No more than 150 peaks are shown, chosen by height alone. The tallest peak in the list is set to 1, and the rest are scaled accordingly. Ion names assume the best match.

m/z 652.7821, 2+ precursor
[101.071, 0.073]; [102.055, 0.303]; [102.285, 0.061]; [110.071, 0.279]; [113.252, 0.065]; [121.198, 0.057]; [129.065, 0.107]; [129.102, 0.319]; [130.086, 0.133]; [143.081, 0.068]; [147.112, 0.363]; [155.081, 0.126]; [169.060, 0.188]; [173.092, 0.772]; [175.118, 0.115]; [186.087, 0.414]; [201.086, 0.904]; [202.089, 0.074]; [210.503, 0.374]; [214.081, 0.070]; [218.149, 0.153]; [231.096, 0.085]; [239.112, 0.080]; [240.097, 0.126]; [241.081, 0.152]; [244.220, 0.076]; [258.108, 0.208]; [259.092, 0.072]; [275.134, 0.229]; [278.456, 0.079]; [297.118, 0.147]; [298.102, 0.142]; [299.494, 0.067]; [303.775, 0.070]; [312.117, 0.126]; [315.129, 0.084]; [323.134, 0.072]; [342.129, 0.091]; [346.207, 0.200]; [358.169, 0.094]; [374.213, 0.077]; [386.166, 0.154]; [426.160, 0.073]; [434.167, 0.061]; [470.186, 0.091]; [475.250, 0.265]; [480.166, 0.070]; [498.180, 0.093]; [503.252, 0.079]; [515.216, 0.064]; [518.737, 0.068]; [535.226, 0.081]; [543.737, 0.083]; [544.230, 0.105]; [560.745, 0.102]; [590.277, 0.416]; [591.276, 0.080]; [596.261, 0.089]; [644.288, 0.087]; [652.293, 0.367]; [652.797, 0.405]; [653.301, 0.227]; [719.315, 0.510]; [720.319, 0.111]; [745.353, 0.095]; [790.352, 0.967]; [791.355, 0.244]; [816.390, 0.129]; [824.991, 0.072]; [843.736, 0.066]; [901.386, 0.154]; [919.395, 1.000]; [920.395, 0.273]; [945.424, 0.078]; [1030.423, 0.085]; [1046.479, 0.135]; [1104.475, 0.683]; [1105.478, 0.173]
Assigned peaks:
| m/z | ion |
|---|---|
| 101.071 | imm. Q |
| 102.055 | imm. E |
| 129.102 | y1-H2O |
| 130.086 | y1-NH3 |
| 147.112 | y1 |
| 173.092 | a2 |
| 186.087 | internal GQ |
| 201.086 | b2 |
| 202.089 | b2 M+1 |
| 218.149 | y2 |
| 240.097 | b3-H2O |
| 258.108 | b3 |
| 297.118 | internal EGQ-H2O |
| 315.129 | internal EGQ |
| 346.207 | y3 |
| 358.169 | a4 |
| 386.166 | b4 |
| 475.250 | y4 |
| 498.180 | b5-NH3 |
| 543.737 | y10-H2O 2+ |
| 544.230 | y10-NH3 2+ |
| 590.277 | y5 |
| 591.276 | y5 M+1 |
| 719.315 | y6 |
| 720.319 | y6 M+1 |
| 790.352 | y7 |
| 791.355 | y7 M+1 |
| 901.386 | y8-H2O |
| 919.395 | y8 |
| 920.395 | y8 M+1 |
| 1030.423 | y9-NH3 |
| 1104.475 | y10 |
| 1105.478 | y10 M+1 |
Ranked matches: {"AEGQEAEDEQAK": "almost certain"}
PTMs: none | Monoisotopic mass: 1303.5528 Da | Precursor mass error: -2.4 ppm | Intensity explained: 65% | Bonds covered: 10 of 11 | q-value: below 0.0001 | From protein: Nesprin-1-like (LOC116308019, A0A6P8J3K3) | Protein positions: 11222-11233 | Precursor neutral mass: 1303.550 Da

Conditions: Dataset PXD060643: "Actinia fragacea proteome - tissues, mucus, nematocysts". Sample organism: Actinia fragacea. The peptides result from digestion with trypsin. Analysis was carried out on Q Exactive HF.